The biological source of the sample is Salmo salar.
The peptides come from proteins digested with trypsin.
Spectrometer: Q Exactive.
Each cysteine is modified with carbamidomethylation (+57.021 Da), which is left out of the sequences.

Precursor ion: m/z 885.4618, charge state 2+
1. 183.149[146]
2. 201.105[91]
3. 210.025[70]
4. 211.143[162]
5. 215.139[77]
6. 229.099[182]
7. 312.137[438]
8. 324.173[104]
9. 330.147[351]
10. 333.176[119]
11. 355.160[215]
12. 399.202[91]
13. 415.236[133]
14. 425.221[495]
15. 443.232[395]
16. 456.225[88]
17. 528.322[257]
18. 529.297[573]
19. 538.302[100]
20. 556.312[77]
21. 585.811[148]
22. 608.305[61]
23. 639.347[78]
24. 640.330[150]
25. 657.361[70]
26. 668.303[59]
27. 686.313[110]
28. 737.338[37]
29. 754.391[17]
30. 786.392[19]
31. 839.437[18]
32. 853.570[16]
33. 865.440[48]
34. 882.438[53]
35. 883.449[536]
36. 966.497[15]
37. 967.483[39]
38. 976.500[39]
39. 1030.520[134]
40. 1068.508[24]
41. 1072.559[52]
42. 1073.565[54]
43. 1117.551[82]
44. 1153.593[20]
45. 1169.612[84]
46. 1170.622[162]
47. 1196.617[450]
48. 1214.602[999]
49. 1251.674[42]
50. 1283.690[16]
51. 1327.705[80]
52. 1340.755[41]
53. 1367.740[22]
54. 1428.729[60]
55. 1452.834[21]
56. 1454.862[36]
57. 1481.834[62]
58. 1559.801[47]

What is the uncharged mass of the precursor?
1768.909 Da, obtained as 2 × (m/z − 1.00728).

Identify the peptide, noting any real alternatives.
LPMTLPSFPEQPVGEK, probability 99%

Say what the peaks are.
a(2) = 183.149; internal-PM-CO = 201.105; b(2) = 211.143; internal-TL = 215.139; internal-PM = 229.099; internal-PMT-H2O = 312.137; b(3)-H2O = 324.173; internal-PMT = 330.147; y(3) = 333.176; internal-PEQ = 355.160; a(4) = 415.236; b(4)-H2O = 425.221; b(4) = 443.232; a(5) = 528.322; y(5) = 529.297; b(5)-H2O = 538.302; b(5) = 556.312; internal-PEQPVG = 608.305; y(6)-H2O = 639.347; y(6)-NH3 = 640.330; y(6) = 657.361; internal-PSFPEQ = 686.313; y(7) = 786.392; y(8)-H2O = 865.440; y(8) = 883.449; y(9) = 1030.520; y(10) = 1117.551; y(11) = 1214.602; y(13) = 1428.729

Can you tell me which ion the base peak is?
At m/z 1214.602: y(11), corresponding to the last 11 residues (PSFPEQPVGEK), charge 1+.